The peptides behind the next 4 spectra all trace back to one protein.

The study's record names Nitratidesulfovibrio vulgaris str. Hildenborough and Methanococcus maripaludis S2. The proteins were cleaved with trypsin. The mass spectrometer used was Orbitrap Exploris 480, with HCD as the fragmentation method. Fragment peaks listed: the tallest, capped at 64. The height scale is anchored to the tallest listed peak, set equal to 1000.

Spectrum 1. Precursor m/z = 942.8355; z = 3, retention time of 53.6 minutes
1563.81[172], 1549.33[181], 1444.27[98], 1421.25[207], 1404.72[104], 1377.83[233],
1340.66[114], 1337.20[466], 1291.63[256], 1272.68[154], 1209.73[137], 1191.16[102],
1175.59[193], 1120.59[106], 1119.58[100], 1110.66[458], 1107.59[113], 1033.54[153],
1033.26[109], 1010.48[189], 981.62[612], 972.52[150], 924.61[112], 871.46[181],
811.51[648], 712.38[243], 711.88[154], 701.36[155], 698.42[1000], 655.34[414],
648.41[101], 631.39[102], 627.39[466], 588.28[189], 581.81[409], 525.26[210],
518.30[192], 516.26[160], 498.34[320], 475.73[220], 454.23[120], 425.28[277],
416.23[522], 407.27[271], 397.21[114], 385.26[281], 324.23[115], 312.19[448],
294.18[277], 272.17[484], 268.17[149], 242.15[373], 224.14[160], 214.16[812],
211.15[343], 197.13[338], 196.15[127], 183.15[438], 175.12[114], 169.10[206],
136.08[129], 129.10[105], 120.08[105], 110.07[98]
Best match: HFQELGHTVIFLIGDFTGLIGDPSGR
Confidence: 99%
Also possible: nothing close
Peak labels:
- immonium H, 110.07
- immonium F, 120.08
- y1, 175.12
- y4, 416.23
- b8 2+, 475.73
- b9-H2O 2+, 516.26
- b9 2+, 525.26
- b10 2+, 581.81
- y6, 588.28
- b11 2+, 655.34
- y7, 701.36
- b12 2+, 711.88
- b12 2+ M+1, 712.38
- y9, 871.46
- y10, 972.52
- y11, 1119.58
- y13, 1291.63
- y14, 1404.72

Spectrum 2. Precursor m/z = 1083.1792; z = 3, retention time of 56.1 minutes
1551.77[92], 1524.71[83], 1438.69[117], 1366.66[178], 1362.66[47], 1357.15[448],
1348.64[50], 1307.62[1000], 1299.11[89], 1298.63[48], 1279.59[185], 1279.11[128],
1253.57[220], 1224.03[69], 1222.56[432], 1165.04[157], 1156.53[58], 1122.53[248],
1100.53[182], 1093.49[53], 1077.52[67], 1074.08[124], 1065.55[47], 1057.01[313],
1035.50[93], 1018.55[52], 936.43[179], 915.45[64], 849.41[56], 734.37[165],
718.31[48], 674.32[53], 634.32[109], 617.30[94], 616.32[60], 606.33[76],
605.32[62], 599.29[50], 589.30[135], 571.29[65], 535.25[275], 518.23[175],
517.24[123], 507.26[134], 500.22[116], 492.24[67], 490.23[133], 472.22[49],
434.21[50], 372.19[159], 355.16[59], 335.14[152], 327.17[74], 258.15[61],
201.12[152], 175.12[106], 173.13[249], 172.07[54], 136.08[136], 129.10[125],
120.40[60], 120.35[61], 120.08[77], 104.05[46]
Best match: SLGNYVGIDESPADMFGKLMSVSDELMWR
Confidence: 99%
Also possible: nothing close
Peak labels:
- immonium M, 104.05
- immonium F, 120.08
- immonium Y, 136.08
- internal-GN, 172.07
- a2, 173.13
- y1, 175.12
- b2, 201.12
- b3, 258.15
- internal-GNY, 335.14
- b4-NH3, 355.16
- b4, 372.19
- internal-GNYV, 434.21
- y3, 492.24
- a5, 507.26
- b5-H2O, 517.24
- b5-NH3, 518.23
- b5, 535.25
- y4, 605.32
- a6, 606.33
- b6-H2O, 616.32
- b6-NH3, 617.30
- b6, 634.32
- b7-NH3, 674.32
- y5, 734.37
- y6, 849.41
- y15 2+, 915.45
- y7, 936.43
- y8, 1035.50
- y18 2+, 1057.01
- parent-NH3 3+, 1077.52
- y19 2+, 1100.53
- y9, 1122.53
- y20-NH3 2+, 1156.53
- y20 2+, 1165.04
- y21 2+, 1222.56
- y10, 1253.57
- y22 2+, 1279.11
- y23-H2O 2+, 1298.63
- y23-NH3 2+, 1299.11
- y23 2+, 1307.62
- y11-H2O, 1348.64
- y24 2+, 1357.15
- y11, 1366.66
- y25 2+, 1438.69
- y13, 1551.77

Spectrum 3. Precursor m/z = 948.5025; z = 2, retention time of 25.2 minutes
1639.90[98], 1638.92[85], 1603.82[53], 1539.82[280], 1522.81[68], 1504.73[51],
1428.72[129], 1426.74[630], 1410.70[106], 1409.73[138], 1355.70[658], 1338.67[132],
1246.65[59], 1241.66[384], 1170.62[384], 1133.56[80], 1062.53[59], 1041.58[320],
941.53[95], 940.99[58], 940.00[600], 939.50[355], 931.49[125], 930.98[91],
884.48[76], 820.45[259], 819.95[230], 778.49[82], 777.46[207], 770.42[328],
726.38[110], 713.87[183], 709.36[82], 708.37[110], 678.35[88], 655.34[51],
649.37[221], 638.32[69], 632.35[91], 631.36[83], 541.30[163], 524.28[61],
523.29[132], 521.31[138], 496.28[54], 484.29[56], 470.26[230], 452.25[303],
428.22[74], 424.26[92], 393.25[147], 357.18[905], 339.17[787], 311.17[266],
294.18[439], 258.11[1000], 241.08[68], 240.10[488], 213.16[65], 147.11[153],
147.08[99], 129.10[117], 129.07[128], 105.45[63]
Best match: EQVLANAETYKQQVFK
Confidence: 99%
Also possible: nothing close
Peak labels:
- y1-H2O, 129.10
- y1, 147.11
- internal-VL, 213.16
- b2-H2O, 240.10
- b2, 258.11
- y2, 294.18
- b3-H2O, 339.17
- b3, 357.18
- y3, 393.25
- b4-H2O, 452.25
- b4, 470.26
- internal-KQQV, 484.29
- y4, 521.31
- b5-H2O, 523.29
- b5, 541.30
- b6-NH3, 638.32
- y5, 649.37
- b6, 655.34
- y11 2+, 678.35
- b7-H2O, 708.37
- b7-NH3, 709.36
- y12 2+, 713.87
- b7, 726.38
- y13 2+, 770.42
- y6, 777.46
- y14 2+, 819.95
- y14 2+ M+1, 820.45
- parent-H2O 2+, 939.50
- parent-NH3 2+, 940.00
- y8, 1041.58
- y9, 1170.62
- y10, 1241.66
- y11-NH3, 1338.67
- y11, 1355.70
- y12, 1426.74
- y13-NH3, 1522.81
- y13, 1539.82

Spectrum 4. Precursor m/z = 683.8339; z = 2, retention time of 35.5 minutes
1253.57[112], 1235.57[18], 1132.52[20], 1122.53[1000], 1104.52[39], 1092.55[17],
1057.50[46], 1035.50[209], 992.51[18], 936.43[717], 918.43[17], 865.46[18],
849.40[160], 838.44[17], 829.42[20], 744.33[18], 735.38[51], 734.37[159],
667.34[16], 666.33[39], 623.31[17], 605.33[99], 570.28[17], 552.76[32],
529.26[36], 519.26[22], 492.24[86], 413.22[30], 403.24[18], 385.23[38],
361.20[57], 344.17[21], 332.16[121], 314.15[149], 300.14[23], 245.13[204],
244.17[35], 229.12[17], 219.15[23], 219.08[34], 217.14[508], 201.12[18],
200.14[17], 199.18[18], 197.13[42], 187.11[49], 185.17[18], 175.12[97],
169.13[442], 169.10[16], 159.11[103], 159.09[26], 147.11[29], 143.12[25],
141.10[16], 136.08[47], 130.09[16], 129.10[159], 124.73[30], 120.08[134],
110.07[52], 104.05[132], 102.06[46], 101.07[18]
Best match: LMSVSDELMWR
Confidence: 99%
Also possible: nothing close
Peak labels:
- immonium E, 102.06
- immonium M, 104.05
- immonium W, 159.09
- internal-SV-CO, 159.11
- internal-SV-H2O, 169.10
- y1, 175.12
- internal-SV, 187.11
- a2, 217.14
- internal-MS, 219.08
- b2, 245.13
- b3-H2O, 314.15
- b3, 332.16
- y2-NH3, 344.17
- y2, 361.20
- b4-H2O, 413.22
- y3, 492.24
- y9-H2O 2+, 552.76
- y4, 605.33
- y5, 734.37
- b7-H2O, 744.33
- y6, 849.40
- y7, 936.43
- y8, 1035.50
- y9-H2O, 1104.52
- y9, 1122.53
- y10-H2O, 1235.57
- y10, 1253.57

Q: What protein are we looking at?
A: Tyrosine--tRNA ligase (tyrS, Q72DH6, Nitratidesulfovibrio vulgaris).

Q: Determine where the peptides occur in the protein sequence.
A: HFQELGHTVIFLIGDFTGLIGDPSGR (60-85), EQVLANAETYKQQVFK (95-110), SLGNYVGIDESPADMFGKLMSVSDELMWR (230-258), LMSVSDELMWR (248-258).

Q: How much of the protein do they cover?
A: 71 of the 398 residues, or 18%.